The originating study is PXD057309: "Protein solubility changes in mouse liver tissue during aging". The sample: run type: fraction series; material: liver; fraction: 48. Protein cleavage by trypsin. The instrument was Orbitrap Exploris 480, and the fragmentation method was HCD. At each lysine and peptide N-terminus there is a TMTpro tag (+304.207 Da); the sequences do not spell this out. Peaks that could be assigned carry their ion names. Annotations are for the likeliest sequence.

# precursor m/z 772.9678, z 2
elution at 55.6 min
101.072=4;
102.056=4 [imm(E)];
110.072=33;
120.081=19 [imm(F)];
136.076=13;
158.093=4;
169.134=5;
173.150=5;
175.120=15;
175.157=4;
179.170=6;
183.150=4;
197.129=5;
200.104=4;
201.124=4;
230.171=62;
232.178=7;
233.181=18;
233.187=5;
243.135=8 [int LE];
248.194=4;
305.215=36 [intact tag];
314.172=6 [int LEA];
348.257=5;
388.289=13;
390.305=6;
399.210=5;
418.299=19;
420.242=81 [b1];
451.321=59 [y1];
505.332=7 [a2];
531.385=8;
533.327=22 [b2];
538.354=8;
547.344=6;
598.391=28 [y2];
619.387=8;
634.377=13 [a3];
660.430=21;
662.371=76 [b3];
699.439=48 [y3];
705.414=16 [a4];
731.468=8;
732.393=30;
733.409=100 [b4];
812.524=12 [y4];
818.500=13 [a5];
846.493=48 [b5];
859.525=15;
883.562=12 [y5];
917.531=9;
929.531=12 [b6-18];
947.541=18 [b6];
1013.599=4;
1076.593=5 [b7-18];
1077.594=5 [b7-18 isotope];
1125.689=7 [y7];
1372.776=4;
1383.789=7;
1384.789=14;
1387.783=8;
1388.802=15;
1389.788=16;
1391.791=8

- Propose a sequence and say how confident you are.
  * DLEAITFK (very high, 99%)

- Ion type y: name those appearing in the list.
  y1, y2, y3, y4, y5 and y7.

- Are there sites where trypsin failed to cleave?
  No.

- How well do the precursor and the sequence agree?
  The computed m/z is 772.9626; the error is therefore +6.7 ppm.

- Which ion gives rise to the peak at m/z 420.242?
  Peak m/z 420.242 -> b1: the first residue (D), charge 1+.